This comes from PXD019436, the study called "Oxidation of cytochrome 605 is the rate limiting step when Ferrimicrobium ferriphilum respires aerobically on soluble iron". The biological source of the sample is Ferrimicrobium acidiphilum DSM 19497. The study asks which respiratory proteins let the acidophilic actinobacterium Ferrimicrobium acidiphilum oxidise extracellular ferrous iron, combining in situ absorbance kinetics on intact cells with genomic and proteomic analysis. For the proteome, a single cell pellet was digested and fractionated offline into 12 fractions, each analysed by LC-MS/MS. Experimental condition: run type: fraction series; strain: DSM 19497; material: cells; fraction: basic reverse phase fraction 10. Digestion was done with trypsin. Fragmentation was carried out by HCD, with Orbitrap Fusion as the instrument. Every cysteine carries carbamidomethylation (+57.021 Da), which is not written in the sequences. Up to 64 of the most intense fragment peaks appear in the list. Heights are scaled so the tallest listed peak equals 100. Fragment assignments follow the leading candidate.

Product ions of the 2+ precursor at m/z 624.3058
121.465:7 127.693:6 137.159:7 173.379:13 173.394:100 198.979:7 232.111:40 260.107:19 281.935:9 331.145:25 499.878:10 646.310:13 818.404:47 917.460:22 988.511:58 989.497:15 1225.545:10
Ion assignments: 646.310 -> y6, 818.404 -> y8 +TA, 917.460 -> y9 +V, 988.511 -> y10 +A, 260.107 -> b2 +CV, 331.145 -> b3 +A, 232.111 -> a2
Sequence: CVAVTAGGELDR (good, 90%)
Modifications: only the fixed ones | Bonds covered: 4 of 11 | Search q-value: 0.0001 | Source protein: Bifunctional phosphoglucose/phosphomannose isomerase (FEAC_12120, A0A0D8FVD4) | Residues: 112-123 | Protein's organism: Ferrimicrobium acidiphilum | Observed mass: 1246.597 Da